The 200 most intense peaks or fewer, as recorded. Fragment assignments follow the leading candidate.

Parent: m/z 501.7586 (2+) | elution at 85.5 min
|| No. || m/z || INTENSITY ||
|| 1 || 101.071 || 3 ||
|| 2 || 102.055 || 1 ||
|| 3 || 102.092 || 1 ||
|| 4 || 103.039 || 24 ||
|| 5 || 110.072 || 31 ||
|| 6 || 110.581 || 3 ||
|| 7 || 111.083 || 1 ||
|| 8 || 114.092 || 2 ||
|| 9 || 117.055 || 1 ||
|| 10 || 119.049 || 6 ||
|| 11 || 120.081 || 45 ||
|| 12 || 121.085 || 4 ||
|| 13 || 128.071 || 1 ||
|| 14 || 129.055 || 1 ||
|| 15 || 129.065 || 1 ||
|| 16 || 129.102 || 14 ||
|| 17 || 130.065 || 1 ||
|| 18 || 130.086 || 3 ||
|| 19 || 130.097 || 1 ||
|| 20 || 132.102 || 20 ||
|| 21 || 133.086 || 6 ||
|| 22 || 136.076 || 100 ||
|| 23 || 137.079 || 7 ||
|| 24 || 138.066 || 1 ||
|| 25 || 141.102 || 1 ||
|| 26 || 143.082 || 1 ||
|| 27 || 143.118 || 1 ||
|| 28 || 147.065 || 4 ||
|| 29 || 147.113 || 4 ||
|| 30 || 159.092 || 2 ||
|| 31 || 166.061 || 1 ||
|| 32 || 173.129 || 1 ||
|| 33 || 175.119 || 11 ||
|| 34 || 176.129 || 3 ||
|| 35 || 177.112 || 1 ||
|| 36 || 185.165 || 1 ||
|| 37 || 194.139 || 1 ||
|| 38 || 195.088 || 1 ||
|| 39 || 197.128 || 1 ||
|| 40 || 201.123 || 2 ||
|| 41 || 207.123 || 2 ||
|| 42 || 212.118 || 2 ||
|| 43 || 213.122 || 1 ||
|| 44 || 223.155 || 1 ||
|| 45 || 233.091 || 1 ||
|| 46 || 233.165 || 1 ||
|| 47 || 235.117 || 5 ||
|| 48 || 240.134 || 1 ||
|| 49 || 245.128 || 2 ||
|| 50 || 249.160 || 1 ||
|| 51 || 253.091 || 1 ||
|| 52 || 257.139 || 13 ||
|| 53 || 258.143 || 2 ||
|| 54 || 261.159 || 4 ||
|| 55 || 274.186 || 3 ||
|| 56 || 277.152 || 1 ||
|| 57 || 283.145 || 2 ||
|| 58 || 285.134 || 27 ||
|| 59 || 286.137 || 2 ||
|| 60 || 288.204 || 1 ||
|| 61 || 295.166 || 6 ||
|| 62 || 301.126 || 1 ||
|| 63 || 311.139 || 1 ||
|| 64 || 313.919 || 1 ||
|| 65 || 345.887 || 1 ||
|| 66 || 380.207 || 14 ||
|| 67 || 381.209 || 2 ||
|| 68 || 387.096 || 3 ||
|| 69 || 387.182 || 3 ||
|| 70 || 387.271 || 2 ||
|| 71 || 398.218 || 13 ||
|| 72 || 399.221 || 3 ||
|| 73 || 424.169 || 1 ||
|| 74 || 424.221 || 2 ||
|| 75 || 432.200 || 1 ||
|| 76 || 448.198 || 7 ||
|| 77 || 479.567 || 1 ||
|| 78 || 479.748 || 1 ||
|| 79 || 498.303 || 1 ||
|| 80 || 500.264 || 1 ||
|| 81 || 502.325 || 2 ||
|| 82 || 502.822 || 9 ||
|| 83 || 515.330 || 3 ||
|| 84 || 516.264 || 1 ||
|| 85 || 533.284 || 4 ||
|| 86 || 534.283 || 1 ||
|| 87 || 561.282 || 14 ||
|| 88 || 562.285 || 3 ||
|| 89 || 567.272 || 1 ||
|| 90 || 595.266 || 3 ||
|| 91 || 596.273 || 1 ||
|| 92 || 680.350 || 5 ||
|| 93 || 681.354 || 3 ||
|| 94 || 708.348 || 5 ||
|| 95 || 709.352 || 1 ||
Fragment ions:
132.102 y1
295.166 y2
285.134 b2
398.218 b3
561.282 b4
708.348 b5
114.092 y1-18
277.152 y2-18
424.221 y3-18
380.207 b3-18
257.139 a2
533.284 a4
233.165 FI-28 internal
261.159 FI internal
283.145 YF-28 internal
311.139 YF internal
110.072 H immonium
120.081 F immonium
136.076 Y immonium
121.085 F immonium M+1
137.079 Y immonium M+1
258.143 a2 M+1
286.137 b2 M+1
381.209 b3-18 M+1
399.221 b3 M+1
534.283 a4 M+1
562.285 b4 M+1
709.352 b5 M+1
ID: HFIYFYL (95%)
Formula: C54H67N9O10; Calculated monoisotopic mass: 1001.5011 Da; Bond coverage: 5 of 6; Specificity: one end was not made by the enzyme; Order not shown by the fragments: H1-F2

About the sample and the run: The sample analysed here came from Drosophila melanogaster. The digesting enzyme was trypsin. Instrument used: Q Exactive. Fragmentation used: HCD.